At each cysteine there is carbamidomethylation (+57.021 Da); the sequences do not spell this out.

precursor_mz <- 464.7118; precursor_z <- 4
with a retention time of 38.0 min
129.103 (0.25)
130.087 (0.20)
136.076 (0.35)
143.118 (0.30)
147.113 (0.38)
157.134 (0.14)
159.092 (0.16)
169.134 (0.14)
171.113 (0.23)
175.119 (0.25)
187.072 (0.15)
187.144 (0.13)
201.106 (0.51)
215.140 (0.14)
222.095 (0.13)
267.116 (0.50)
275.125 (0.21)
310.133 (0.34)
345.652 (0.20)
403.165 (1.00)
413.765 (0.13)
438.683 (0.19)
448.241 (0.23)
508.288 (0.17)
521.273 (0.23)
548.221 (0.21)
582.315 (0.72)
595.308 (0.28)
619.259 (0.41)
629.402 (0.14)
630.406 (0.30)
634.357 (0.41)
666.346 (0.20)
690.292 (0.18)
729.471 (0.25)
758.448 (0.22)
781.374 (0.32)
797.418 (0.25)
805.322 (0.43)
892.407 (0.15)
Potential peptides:
1) HHASDAADAAQDAFDSVK (99%)
Modifications: none
Mass error: +2.6 ppm
Backbone bonds with an ion: 11 of 17
Precursor neutral mass: 1854.818 Da
Order not shown by the fragments: A3-D5, A10-Q11, D15-V17
Annotation: 403.165 b8(2+), 805.322 b8, 619.259 b6, 147.113 y1, 310.133 b6(2+), 781.374 y7, 595.308 y5, 129.103 y1-H2O, 448.241 y4, 548.221 b5, 275.125 b2, 345.652 b7(2+), 130.087 y1-NH3, 666.346 y6, 438.683 b9(2+), 690.292 b7, 187.072 int DA, 892.407 y8-NH3

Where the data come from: Digestion enzyme: trypsin. Fragment ions were generated by HCD.